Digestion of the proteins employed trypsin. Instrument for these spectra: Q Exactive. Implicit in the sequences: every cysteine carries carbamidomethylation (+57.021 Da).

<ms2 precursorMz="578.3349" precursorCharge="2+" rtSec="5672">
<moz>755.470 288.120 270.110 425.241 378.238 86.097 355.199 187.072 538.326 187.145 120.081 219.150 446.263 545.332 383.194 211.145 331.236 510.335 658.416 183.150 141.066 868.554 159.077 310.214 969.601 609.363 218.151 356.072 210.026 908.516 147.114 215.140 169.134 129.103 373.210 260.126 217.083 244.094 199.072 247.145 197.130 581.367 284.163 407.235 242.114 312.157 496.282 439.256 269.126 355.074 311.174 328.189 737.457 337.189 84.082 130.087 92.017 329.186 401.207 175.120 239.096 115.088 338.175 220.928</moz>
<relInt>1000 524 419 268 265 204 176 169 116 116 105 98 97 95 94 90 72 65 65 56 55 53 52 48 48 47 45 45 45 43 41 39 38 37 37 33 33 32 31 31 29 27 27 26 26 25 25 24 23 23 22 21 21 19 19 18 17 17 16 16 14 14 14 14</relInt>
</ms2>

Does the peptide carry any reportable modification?
No.

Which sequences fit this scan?
  ADTLPLVDIAK | 99%

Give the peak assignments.
ion	m/z
y1	147.114
y2	218.151
y3	331.236
y4	446.263
y5	545.332
y6	658.416
y7	755.470
y7²⁺	378.238
y8	868.554
y9	969.601
b2	187.072
b3	288.120
b4	401.207
y1-H2O	129.103
y1-NH3	130.087
y7-H2O	737.457
b3-H2O	270.110
b4-H2O	383.194
a2	159.077
a3	260.126
a4	373.210
internal-LP-CO	183.150
internal-TL-CO	187.145
internal-TL-H2O	197.130
internal-DT-H2O	199.072
internal-LP	211.145
internal-TL	215.140
internal-DT	217.083
internal-PLV	310.214
internal-LVD	328.189
internal-PLVD	425.241
internal-PLVDI	538.326
internal-PLVDIA	609.363
imm. K-NH3	84.082
imm. L/I	86.097

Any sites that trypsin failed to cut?
None were missed.

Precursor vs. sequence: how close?
The computed m/z is 578.3346; the error is therefore +0.5 ppm.

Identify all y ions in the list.
y1, y2, y3, y4, y5, y6, y7, y8 and y9.

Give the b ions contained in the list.
b2, b3 and b4.